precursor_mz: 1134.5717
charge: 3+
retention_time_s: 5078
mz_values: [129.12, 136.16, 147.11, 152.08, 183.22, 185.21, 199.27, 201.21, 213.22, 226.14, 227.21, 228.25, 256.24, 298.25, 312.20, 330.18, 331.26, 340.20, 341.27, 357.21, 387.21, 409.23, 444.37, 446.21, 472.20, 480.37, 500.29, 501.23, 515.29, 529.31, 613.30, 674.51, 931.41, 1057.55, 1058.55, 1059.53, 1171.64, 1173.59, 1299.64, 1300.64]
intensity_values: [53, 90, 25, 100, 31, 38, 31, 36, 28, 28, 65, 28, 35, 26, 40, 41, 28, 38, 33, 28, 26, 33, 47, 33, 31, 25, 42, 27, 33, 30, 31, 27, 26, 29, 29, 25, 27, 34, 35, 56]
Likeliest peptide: RNDILQM(+15.99)AVLEPELC(+57.02)ILDESDSGLDIDALK 0.90
Elemental formula: C144H241N37O53S2
Theoretical neutral mass: 3400.6742 Da
Intensity explained: 27%
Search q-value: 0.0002
Source protein: Probable ATP-dependent transporter SufC (sufC, P77499)
Position in protein: 153-182
Fragment matches: 129.12 = a1 or y1-18, 136.16 = b2^2, 147.11 = y1, 444.37 = b7^2, 446.21 = y4, 529.31 = b9^2, 674.51 = y6, 931.41 = y9, 1057.55 = b9, 1299.64 = b11

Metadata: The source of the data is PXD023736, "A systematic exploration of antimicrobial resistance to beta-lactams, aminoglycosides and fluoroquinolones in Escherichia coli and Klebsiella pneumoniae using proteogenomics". The specimen is from Escherichia coli. Experimental condition: material: cell pellet; medium: Mueller-Hinton II broth; time: overnight culture. Digestion was done with trypsin. For these measurements the instrument was Orbitrap Fusion Lumos and fragmentation was done by HCD. Expect fragment mass errors of up to 0.5 m/z.